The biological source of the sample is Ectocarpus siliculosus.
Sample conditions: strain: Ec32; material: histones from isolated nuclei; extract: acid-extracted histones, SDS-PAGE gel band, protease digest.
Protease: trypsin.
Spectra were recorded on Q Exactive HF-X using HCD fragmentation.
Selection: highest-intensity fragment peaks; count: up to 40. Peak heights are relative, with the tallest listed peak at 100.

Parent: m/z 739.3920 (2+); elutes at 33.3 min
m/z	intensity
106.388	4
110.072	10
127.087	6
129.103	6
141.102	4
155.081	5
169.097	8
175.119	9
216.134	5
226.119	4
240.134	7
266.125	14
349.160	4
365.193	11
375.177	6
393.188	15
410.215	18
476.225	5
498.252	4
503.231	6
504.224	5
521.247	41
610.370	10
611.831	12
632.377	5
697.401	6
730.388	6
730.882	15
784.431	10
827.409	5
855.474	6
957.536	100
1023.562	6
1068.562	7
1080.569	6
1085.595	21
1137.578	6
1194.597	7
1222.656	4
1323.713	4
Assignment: GPTHQPVETVSGLR
Certainty: very likely, 90%
Formula: C63H104N20O21
Calculated monoisotopic mass: 1476.7685 Da
Mass error: +0.6 ppm
Cleavages seen: 6 of 13
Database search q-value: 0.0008
Source protein: transketolase (Esi_0002_0327, D7FQF5)
Observed mass: 1476.769 Da
Cleavage: one end was not made by the enzyme
Order not shown by the fragments: G1-P2, P6-E8, T9-L13
Peak labels: [(175.12, "y(1)"), (632.38, "y(6)"), (957.54, "y(9)"), (1085.60, "y(10)"), (1222.66, "y(11)"), (611.83, "y(11)++"), (1323.71, "y(12)"), (155.08, "b(2)"), (393.19, "b(4)"), (521.25, "b(5)"), (1068.56, "y(10)-NH3"), (375.18, "b(4)-H2O"), (503.23, "b(5)-H2O"), (504.22, "b(5)-NH3"), (127.09, "a(2)"), (365.19, "a(4)"), (730.39, "prec-H2O++"), (730.88, "prec-NH3++"), (226.12, "int(QP)"), (266.13, "int(HQ)"), (110.07, "immonium H")]